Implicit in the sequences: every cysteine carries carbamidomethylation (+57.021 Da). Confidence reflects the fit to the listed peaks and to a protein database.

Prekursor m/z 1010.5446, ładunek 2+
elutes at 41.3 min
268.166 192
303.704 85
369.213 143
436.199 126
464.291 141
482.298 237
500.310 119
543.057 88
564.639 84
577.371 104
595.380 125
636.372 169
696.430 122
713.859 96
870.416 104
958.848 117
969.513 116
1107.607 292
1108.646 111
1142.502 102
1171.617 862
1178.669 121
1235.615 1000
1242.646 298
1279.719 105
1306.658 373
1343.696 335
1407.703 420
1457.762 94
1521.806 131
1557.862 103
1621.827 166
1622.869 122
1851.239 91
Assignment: ATLLTLTAPEM[Oxidation]TVLLGGM[Oxidation]R [good, 90%]
Formula: C87H154N22O28S2
Monoisotopic mass: 2019.0744 Da
Protein: Catalase-peroxidase (katG, A0A0D8FQQ1)
Assigned peaks: y4 at 436.199 | y11 at 1235.615 | y12 at 1306.658 | y13 at 1407.703 | y15 at 1621.827 | b5 at 500.310 | y11-CH4SO at 1171.617 | y13-CH4SO at 1343.696 | b3-H2O at 268.166 | b5-H2O at 482.298 | b6-H2O at 595.380 | b7-H2O at 696.430

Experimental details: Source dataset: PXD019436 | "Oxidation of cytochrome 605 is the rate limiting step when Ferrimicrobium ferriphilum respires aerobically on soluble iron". Sample species: Ferrimicrobium acidiphilum DSM 19497. Experimental condition: strain: DSM 19497; material: cells. Peptides were generated by digestion with trypsin. Tandem mass spectra were obtained on Orbitrap Fusion by means of HCD fragmentation.